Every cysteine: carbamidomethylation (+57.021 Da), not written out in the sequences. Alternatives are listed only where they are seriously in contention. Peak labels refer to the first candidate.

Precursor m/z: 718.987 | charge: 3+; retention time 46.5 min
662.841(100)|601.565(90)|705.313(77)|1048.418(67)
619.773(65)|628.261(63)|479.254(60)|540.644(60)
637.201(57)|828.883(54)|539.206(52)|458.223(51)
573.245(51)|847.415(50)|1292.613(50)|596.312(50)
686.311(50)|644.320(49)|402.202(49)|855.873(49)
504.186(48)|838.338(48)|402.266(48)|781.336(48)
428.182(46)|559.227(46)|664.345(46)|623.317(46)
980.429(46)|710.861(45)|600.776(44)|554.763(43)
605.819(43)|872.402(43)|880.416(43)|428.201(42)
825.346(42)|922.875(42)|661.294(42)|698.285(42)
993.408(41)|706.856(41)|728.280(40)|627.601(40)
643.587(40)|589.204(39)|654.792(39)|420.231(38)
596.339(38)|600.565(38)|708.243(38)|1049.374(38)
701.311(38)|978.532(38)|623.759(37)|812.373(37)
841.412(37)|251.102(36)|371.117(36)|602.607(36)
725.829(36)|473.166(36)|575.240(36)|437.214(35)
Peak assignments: -
Leading candidate: unidentified

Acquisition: Recorded for this sample: organism: Macaca fascicularis; material: sperm. The sample was digested using trypsin. Data acquired on timsTOF Pro.